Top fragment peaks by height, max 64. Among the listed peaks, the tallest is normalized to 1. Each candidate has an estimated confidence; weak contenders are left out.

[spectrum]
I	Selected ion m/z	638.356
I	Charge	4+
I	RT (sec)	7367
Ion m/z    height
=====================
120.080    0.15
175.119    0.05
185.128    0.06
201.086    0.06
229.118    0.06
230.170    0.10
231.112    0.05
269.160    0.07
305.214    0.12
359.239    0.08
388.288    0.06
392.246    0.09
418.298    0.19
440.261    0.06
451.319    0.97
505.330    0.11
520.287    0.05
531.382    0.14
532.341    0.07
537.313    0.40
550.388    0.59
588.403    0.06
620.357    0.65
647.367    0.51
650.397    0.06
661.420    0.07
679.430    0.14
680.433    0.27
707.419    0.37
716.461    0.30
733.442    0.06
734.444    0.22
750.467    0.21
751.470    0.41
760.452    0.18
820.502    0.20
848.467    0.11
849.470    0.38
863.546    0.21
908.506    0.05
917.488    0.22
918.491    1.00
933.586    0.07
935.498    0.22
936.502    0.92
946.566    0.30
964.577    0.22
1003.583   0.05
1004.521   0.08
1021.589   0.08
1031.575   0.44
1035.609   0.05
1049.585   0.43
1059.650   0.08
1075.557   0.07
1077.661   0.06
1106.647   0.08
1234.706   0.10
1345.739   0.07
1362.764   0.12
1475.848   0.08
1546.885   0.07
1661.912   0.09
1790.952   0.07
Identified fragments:
- 175.119: y1
- 359.239: y3
- 1035.609: y6
- 1106.647: y7
- 1234.706: y8
- 1362.764: y9
- 1475.848: y10
- 1546.885: y11
- 1661.912: y12
- 1790.952: y13
- 418.298: b1
- 532.341: b2
- 647.367: b3
- 760.452: b4
- 1004.521: b6
- 1075.557: b7
- 1345.739: y9-NH3
- 305.214: cleaved tag
First choice: [TMTpro]-LNDLEDALQQAK[TMTpro]EDLAR (99%)
Chemical formula: C97[13C]14H186N26[15N]4O37; Intensity explained: 16%; Cleavages seen: 13 of 16; Species: Homo sapiens; Order not shown by the fragments: K12-D14, L15-A16
Further peaks fit a co-eluting peptide: [TMTpro]-SLDLDSIIAEVK[TMTpro], 3+, precursor 637.71. Ions: y1 451.319, b2 505.330, y2 550.388, b3 620.357, y3 679.430, b4 733.442, y4 750.467, b5 848.467, y5 863.546, b6 935.498

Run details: The sample was prepared from Mus musculus. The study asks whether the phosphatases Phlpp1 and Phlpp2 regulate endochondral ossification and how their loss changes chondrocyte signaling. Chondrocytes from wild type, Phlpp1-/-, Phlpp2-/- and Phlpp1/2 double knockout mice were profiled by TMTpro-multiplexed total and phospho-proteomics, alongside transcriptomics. Conditions of this sample: material: chondrocytes; extract: total protein (unenriched); fraction: 06. The proteins were cleaved with trypsin. Mass spectrometer used: Orbitrap Fusion Lumos.